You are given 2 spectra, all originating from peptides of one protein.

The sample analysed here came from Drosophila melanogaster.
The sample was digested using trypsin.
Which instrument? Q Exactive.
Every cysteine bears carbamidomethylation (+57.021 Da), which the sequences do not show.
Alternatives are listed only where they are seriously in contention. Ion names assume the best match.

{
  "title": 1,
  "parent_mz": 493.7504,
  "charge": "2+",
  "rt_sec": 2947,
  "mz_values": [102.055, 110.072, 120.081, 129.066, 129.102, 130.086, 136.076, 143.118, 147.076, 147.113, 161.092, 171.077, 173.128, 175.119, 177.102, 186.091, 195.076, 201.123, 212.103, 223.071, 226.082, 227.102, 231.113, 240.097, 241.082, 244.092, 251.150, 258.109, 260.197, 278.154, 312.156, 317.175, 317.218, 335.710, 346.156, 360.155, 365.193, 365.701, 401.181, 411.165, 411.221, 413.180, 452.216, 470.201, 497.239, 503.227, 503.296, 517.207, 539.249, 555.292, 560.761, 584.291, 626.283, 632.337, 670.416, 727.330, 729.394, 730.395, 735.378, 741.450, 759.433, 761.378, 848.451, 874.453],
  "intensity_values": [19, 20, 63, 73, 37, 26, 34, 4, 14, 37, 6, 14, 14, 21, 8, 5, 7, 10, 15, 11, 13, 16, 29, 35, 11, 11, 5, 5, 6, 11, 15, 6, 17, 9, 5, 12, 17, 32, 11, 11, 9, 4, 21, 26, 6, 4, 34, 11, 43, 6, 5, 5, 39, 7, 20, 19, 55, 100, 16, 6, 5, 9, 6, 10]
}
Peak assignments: 102.055 -> a1 | 129.102 -> y1-H2O | 130.086 -> y1-NH3 | 147.113 -> y1 | 240.097 -> b2-H2O | 241.082 -> b2-NH3 | 258.109 -> b2 | 260.197 -> y2 | 317.218 -> y3 | 365.193 -> y6++ | 413.180 -> internal PEW | 470.201 -> internal PEWG | 503.296 -> y4 | 632.337 -> y5 | 729.394 -> y6
Interpretation: EQPEWGIK (prob. 99%)

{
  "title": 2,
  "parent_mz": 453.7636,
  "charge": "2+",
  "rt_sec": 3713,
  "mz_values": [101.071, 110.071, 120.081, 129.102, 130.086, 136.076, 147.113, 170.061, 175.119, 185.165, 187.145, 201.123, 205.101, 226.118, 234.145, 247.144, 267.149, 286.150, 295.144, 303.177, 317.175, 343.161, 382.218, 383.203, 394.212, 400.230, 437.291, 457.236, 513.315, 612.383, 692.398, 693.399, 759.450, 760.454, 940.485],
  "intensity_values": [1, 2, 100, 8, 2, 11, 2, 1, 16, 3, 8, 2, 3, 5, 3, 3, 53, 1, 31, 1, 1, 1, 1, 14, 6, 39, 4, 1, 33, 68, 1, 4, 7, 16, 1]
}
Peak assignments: 101.071 -> Q immonium | 120.081 -> F immonium | 175.119 -> y1 | 226.118 -> internal PQ | 247.144 -> internal FV | 267.149 -> a2 | 286.150 -> y2-NH3 | 295.144 -> b2 | 303.177 -> y2 | 382.218 -> y3-H2O | 383.203 -> y3-NH3 | 394.212 -> b3 | 400.230 -> y3 | 513.315 -> y4 | 612.383 -> y5 | 759.450 -> y6
Interpretation: FFVLPQR (prob. 99%)

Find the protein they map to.
AT30085p (Dmel\CG9254, Q9VJW8).

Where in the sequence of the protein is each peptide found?
EQPEWGIK (6-13), FFVLPQR (17-23).

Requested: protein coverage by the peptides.
That is 15 of 481 residues, so 3%.